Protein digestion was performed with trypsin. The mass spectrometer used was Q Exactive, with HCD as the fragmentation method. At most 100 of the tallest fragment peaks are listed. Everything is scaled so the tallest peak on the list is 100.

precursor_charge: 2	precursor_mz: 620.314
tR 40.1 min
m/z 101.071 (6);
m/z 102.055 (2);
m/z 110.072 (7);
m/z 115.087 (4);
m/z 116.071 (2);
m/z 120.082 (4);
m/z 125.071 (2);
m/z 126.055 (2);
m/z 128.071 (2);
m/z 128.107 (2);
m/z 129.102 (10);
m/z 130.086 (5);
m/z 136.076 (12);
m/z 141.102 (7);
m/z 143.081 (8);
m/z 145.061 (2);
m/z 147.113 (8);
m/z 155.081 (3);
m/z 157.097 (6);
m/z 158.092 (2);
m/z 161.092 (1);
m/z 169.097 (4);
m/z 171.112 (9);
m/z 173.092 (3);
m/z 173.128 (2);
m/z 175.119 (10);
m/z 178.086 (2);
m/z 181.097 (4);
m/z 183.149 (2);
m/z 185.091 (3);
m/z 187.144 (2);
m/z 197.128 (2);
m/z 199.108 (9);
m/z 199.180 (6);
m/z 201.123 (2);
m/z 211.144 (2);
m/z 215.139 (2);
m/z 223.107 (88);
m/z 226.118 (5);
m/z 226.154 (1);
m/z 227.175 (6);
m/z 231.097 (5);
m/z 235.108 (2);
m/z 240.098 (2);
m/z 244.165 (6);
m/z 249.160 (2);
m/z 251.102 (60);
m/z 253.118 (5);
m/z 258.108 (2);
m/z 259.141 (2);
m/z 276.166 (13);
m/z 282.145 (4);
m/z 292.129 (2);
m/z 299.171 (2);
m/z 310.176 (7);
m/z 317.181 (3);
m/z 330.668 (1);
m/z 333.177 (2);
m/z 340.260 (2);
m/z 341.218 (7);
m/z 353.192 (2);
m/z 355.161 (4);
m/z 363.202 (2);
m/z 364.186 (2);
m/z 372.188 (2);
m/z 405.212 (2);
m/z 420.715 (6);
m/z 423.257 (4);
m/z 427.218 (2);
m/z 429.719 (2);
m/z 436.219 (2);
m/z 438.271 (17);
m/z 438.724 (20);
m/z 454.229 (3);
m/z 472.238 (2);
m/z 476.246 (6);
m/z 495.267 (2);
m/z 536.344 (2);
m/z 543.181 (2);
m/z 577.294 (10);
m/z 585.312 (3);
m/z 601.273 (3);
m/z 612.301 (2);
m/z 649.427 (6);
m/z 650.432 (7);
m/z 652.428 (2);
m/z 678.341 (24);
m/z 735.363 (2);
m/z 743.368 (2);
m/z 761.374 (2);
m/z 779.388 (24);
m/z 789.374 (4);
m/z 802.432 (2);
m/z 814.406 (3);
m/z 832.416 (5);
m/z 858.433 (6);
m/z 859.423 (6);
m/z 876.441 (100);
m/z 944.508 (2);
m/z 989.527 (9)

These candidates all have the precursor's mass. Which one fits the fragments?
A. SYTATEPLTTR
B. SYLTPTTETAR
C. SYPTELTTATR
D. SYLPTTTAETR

Chosen: D (SYLPTTTAETR). Matches among the b and y ions: 5 for A, 10 for B, 5 for C and 13 for D.

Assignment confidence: firm, 99%
Explained peaks: 102.055 is immonium E | 136.076 is immonium Y | 155.081 is internal TA-H2O | 158.092 is y1-NH3 | 171.112 is internal PT-CO | 173.092 is internal TA | 175.119 is y1 | 181.097 is internal PT-H2O | 183.149 is internal LP-CO | 199.108 is internal PT | 211.144 is internal LP | 223.107 is a2 | 231.097 is internal ET | 251.102 is b2 | 259.141 is y2-NH3 | 276.166 is y2 | 330.668 is y6-H2O++ | 364.186 is b3 | 405.212 is y3 | 429.719 is y8-H2O++ | 438.724 is y8++ | 472.238 is internal PTTTA | 476.246 is y4 | 495.267 is y9++ | 577.294 is y5 | 678.341 is y6 | 761.374 is y7-H2O | 779.388 is y7 | 858.433 is y8-H2O | 859.423 is y8-NH3 | 876.441 is y8 | 989.527 is y9